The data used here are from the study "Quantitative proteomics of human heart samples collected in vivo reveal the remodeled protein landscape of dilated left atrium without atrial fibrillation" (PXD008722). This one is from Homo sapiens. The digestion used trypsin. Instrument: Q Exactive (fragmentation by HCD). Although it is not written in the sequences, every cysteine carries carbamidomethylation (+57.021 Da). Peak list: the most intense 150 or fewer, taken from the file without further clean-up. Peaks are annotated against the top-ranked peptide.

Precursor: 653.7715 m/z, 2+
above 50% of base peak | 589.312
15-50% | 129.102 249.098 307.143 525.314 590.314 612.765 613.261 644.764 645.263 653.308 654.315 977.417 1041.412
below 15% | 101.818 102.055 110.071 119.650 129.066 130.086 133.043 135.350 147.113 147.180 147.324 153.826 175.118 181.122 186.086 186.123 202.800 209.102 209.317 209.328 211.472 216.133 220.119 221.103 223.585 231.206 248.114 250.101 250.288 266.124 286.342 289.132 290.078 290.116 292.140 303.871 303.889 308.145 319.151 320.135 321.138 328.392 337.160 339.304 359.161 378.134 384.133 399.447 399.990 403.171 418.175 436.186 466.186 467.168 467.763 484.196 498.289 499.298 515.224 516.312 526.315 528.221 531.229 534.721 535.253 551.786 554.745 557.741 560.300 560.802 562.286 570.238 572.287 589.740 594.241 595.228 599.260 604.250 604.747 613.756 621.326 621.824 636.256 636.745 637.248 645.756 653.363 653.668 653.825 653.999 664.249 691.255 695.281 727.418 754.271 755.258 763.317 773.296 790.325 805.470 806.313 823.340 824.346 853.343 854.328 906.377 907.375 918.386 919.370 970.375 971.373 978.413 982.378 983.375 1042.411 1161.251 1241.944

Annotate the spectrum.
147.11 [y1 +K], 307.14 [y2 +C], 436.19 [y3 +Q(deam)], 535.25 [y4 +V], 695.28 [y5 +C], 823.34 [y6 +Q], 970.38 [y7 +M(ox)], 1041.41 [y8 +A], 589.74 [y9²⁺ +H], 266.12 [b2 +QH], 337.16 [b3 +A], 484.20 [b4 +M(ox)], 129.10 [y1-H2O], 130.09 [y1-NH3], 289.13 [y2-H2O], 290.12 [y2-NH3], 418.18 [y3-H2O], 806.31 [y6-NH3], 906.38 [y7-CH4SO], 977.42 [y8-CH4SO], 557.74 [y9-CH4SO²⁺], 248.11 [b2-H2O], 249.10 [b2-NH3], 319.15 [b3-H2O], 320.14 [b3-NH3], 466.19 [b4-H2O], 467.17 [b4-NH3], 594.24 [b5-H2O], 595.23 [b5-NH3], 754.27 [b6-H2O], 755.26 [b6-NH3], 378.13 [b6-NH3²⁺], 853.34 [b7-H2O], 854.33 [b7-NH3], 982.38 [b8-H2O], 983.38 [b8-NH3], 644.76 [precursor-H2O²⁺], 209.10 [int. HA], 290.08 [int. Q(deam)C], 110.07 [immonium H], 133.04 [immonium C(cam)], 250.10 [b2-NH3 isotope], 308.15 [y2 isotope], 321.14 [b3-NH3 isotope], 645.26 [precursor-H2O²⁺ isotope], 824.35 [y6 isotope], 907.38 [y7-CH4SO isotope], 971.37 [y7 isotope], 978.41 [y8-CH4SO isotope], 1042.41 [y8 isotope]

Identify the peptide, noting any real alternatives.
QHAM(ox)QCVQ(deam)CK - 99%

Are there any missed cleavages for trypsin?
Missed sites: 0.